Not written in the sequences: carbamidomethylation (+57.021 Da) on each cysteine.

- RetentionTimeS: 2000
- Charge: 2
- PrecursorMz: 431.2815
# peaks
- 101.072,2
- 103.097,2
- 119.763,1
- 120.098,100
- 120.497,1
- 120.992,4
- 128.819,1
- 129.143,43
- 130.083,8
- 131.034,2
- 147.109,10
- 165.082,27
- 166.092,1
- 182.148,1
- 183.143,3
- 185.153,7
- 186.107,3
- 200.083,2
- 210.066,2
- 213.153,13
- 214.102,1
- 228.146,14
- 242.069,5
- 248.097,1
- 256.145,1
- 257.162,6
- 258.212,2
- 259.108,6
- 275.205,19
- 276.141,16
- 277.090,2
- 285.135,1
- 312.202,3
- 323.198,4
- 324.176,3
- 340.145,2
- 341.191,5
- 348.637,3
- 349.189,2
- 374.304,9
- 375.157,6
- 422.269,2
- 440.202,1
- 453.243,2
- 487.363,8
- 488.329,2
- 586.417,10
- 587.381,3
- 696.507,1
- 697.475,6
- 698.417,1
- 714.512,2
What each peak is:
147.109,y1
275.205,y2
487.363,y4
586.417,y5
714.512,y6
276.141,b2
130.083,y1-NH3
697.475,y6-NH3
259.108,b2-NH3
698.417,b6-NH3
422.269,prec-H2O++
101.072,imm. Q
What it could be:
  FQVLVKK [near certain]
Mods: none
Chemical formula: C42H72N10O9
Theoretical neutral mass: 860.5484 Da
Precursor mass error: +0.1 ppm
Bond coverage: 5 of 6
Precursor neutral mass: 860.548 Da
Residues the ladder does not order: L4-V5

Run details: The protease used was trypsin. Ion dissociation was performed by HCD.